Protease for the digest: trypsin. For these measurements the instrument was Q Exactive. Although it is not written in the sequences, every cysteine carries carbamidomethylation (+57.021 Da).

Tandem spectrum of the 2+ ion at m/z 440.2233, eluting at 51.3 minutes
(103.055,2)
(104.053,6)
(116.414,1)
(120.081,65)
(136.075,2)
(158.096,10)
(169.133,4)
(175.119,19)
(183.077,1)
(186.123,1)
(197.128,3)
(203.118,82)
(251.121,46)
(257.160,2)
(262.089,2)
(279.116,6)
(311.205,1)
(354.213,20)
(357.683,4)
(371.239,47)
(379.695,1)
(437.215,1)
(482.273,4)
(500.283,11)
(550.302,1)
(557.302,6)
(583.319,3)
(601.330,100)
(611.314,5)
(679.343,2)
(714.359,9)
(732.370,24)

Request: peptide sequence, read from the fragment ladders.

The neutral mass of the precursor (m/z 440.2233, 2+) is 878.432 Da.

y-ion ladder, read starting at the C-terminus, from H2O plus a proton (19.018):
y1 175.119: +156.101 = R
y3 371.239: +196.120 = possibly P + V
y4 500.283: +129.044 = E
y5 601.330: +101.047 = T
y6 732.370: +131.040 = M
From the last y ion to the whole peptide (MH+): 147.07 = F

Combined: FMTE[gap 196.120]R. These steps give only the mass of each gap.

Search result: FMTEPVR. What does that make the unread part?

196.120 = PV (calculated 196.121)
The whole peptide comes to 878.432 Da, against 878.432 measured.

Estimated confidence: 0.98
Explained peaks:
y1	175.119
y3	371.239
y4	500.283
y5	601.330
y6	732.370
b2	279.116
y2-NH3	257.160
y3-NH3	354.213
y4-H2O	482.273
y5-H2O	583.319
y6-H2O	714.359
y6-H2O^2	357.683
a2	251.121
internal PV-CO	169.133
internal PV	197.128
imm. M	104.053
imm. F	120.081